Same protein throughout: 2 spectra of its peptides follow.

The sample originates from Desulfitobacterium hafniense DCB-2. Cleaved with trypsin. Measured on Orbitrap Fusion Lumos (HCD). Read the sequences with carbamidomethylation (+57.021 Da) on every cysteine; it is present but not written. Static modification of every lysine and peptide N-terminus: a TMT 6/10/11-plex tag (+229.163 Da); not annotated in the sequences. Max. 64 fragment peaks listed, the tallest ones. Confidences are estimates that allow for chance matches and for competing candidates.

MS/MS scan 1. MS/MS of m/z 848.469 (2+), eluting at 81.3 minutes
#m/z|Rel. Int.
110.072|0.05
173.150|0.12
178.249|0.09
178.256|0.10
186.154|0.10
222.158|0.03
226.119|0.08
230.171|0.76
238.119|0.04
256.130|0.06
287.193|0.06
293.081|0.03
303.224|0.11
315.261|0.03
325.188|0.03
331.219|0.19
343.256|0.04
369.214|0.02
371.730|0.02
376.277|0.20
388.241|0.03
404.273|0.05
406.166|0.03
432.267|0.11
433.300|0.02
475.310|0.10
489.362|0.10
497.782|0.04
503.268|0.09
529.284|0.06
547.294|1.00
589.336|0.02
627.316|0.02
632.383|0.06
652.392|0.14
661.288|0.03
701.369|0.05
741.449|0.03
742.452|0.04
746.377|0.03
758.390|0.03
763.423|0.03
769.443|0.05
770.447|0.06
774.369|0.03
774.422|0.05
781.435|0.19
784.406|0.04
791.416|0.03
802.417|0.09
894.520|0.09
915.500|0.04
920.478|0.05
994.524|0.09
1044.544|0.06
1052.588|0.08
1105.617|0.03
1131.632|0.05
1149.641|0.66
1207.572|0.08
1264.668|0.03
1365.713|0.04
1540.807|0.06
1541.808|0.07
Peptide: TTDPGTIEM(diox)LK
Chance of being right: 90%
Alternative assignments: none in contention
Assignments:
  547.294 b3+
  230.171 whole tag
  1149.641 y8+
  376.277 y1+
  781.435 y4+
  331.219 b1+
  652.392 y3+
  303.224 a1+
  432.267 b2+
  489.362 y2+
  802.417 b6+
  894.520 y5+
  1052.588 y7+
  1207.572 b9+
  1044.544 b8+
  256.130 internal-PGT
  529.284 b3-H2O+
  701.369 b5+
  404.273 a2+
  1131.632 y8-H2O+
  774.422 a6+
  238.119 internal-PGT-H2O
  784.406 b6-H2O+
  915.500 b7+
  1365.713 y10+
  1264.668 y9+
  406.166 internal-IEM(diox)
  661.288 internal-PGTIEM(diox)
  763.423 y4-H2O+
  293.081 internal-EM(diox)
  369.214 internal-PGTI

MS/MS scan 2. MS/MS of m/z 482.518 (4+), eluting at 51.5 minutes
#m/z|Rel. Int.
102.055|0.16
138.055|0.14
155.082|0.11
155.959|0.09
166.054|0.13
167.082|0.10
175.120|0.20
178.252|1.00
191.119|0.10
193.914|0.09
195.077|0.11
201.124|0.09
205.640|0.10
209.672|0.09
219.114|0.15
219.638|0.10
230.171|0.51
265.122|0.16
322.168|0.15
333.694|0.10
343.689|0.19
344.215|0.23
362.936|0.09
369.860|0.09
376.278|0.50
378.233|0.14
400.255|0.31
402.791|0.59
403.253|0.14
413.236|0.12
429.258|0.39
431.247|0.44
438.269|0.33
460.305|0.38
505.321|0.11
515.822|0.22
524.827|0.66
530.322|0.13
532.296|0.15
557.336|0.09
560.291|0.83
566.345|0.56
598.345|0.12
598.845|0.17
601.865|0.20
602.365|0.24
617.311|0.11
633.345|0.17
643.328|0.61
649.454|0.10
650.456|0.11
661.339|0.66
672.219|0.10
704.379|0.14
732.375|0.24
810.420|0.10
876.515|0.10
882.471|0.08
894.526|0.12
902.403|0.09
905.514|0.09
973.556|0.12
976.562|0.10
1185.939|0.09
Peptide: NSETAM(ox)EDAKK
Chance of being right: 99%
Alternative assignments: none in contention
Assignments:
  560.291 b3+
  524.827 y5++
  661.339 b4+
  643.328 b4-H2O+
  402.791 y3++
  566.345 y6-CH4SO++
  230.171 whole tag
  376.278 y1+
  431.247 b2+
  460.305 y4++
  732.375 b5+
  344.215 b1+
  515.822 y5-H2O++
  633.345 a4+
  598.845 y6++ isotope
  102.055 immonium E
  532.296 a3+
  704.379 a5+
  403.253 a2+
  413.236 b2-H2O+
  598.345 y6++

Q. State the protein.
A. Carbon monoxide dehydrogenase (Dhaf_2798, B8FXA3).

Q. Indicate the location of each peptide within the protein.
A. TTDPGTIEMLK (28-38), NSETAMEDAKK (388-398).

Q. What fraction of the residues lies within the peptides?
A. Together they cover 22 out of 672 residues (3%).